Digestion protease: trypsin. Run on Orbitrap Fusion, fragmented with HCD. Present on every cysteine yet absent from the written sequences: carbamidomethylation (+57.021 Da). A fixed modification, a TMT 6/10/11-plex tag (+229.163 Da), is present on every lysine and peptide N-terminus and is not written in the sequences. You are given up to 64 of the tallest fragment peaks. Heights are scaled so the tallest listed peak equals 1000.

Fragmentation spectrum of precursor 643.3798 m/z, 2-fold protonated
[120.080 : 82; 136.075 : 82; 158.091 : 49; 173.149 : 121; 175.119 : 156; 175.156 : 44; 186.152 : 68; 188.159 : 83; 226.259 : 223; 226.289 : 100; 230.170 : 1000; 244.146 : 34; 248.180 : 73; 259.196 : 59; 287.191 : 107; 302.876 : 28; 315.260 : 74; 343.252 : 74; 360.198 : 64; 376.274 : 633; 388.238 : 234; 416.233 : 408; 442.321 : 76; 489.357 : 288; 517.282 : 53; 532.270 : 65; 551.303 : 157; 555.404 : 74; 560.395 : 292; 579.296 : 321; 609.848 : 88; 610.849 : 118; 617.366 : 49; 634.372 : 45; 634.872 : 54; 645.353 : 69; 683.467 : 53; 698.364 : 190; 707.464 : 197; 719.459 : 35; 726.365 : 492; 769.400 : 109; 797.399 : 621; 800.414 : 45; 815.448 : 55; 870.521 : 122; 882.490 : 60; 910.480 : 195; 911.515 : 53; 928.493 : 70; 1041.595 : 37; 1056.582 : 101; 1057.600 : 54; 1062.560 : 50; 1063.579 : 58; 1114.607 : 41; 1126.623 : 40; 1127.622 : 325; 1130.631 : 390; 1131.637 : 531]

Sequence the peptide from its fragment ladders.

Charge 2+ and m/z 643.3798 put the neutral mass of the precursor at 1284.745 Da.

y series | from C-terminus | start H2O + H+ (19.018):
y1 376.274: +357.256 = K(+229.16)
y2 489.357: +113.083 = L/I
y3 560.395: +71.038 = A
y4 707.464: +147.069 = F
y5 870.521: +163.057 = Y
Delta (MH+ - last y): 415.23 = possibly W, or A + D, or E + G, after taking off the terminal +229.16

b ladder, read from the N-terminal end, beginning with a proton (1.007):
b1 287.191: +286.184 = G with the terminal +229.16
b2 416.233: +129.042 = E
b3 579.296: +163.063 = Y
b4 726.365: +147.069 = F
b5 797.399: +71.034 = A
b6 910.480: +113.081 = L/I
From the last b ion to the whole peptide (MH+, less water): 357.26 = K(+229.16)

Matched peptide: GEYFAIK. Calculated mass: 1284.748 Da. The steps do not tell L from I, so the letters chosen there are not shown by the ladders.

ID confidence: confident
Identified fragments:
120.080	Imm-F
136.075	Imm-Y
230.170	intact tag
259.196	a1
287.191	b1
376.274	y1
388.238	a2
416.233	b2
489.357	y2
551.303	a3
560.395	y3
579.296	b3
634.372	precursor-H2O++
634.872	precursor-NH3++
698.364	a4
707.464	y4
726.365	b4
797.399	b5
870.521	y5
882.490	a6
910.480	b6